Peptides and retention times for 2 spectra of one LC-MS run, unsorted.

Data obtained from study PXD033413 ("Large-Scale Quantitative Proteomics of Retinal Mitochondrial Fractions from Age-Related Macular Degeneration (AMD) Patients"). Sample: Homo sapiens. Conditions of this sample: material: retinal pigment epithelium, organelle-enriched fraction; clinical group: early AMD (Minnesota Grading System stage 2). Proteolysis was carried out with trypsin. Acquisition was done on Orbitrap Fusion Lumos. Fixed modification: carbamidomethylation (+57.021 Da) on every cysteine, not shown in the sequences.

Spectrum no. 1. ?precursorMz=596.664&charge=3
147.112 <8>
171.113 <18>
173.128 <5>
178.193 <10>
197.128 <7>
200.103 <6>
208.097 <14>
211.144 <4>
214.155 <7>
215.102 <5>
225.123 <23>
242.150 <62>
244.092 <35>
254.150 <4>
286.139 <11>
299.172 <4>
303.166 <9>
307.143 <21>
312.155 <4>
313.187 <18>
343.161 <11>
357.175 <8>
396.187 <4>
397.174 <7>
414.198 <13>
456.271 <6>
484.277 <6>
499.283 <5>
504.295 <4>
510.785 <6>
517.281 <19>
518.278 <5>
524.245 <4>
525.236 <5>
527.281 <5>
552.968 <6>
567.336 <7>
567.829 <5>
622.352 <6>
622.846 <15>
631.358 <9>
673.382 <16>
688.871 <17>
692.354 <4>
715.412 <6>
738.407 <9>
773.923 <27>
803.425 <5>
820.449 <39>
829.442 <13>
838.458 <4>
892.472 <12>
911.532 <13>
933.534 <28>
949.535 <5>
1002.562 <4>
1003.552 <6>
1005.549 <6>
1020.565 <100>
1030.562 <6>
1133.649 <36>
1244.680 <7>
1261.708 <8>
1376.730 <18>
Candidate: LQAVDQLSLFRPLCK [firm]
Fragment matches:
y1 +K 147.112
y2 +C 307.143
y4 +PL 517.281
y5 +R 673.382
y6 +F 820.449
y7 +L 933.534
y8 +S 1020.565
y8(2+) 510.785
y9 +L 1133.649
y10 +Q 1261.708
y10(2+) 631.358
y11 +D 1376.730
y11(2+) 688.871
y12(2+) +V 738.407
y13(2+) +A 773.923
b2 +LQ 242.150
b3 +A 313.187
b5 +VD 527.281
y6-17 803.425
y8-18 1002.562
y10-17 1244.680
y10-18(2+) 622.352
y10-17(2+) 622.846
y14-17(2+) 829.442
b2-17 225.123
a2 214.155
a5 499.283
int(AV) 171.113
int(QA) 200.103
int(PL) 211.144
int(VD) 215.102
int(DQ) 244.092
int(AVD) 286.139
int(QAV) 299.172
int(VDQ) 343.161
int(DQL) 357.175
int(QAVD) 414.198
int(SLFR) 504.295
Retention time: 114.2 min

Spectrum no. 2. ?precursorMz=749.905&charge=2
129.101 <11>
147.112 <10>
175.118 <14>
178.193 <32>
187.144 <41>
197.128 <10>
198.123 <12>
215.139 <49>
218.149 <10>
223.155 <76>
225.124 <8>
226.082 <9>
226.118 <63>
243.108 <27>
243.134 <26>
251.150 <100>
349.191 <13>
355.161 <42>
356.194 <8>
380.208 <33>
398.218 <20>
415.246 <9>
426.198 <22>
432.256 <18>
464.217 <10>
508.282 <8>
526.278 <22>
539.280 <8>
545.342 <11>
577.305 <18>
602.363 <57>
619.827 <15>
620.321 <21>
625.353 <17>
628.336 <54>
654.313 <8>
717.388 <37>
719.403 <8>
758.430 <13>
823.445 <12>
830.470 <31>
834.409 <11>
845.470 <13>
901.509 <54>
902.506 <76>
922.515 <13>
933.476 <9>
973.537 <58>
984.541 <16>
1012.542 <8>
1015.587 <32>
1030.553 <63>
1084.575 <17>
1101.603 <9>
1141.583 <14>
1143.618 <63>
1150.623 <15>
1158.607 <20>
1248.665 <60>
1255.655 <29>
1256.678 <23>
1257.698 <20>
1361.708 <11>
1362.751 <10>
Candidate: HLFQPSLVLDMAK [firm]
Fragment matches:
y1 +K 147.112
y2 +A 218.149
y3 +M 349.191
y4 +D 464.217
y5 +L 577.305
y9 973.537
y10 +Q 1101.603
y11 +F 1248.665
b2 +HL 251.150
b3 +F 398.218
b4 +Q 526.278
b7 +PSL 823.445
b8 +V 922.515
b10 +LD 1150.623
y1-18 129.101
y10-17 1084.575
b3-18 380.208
a2 223.155
int(PSLVLD) 625.353
Retention time: 98.6 min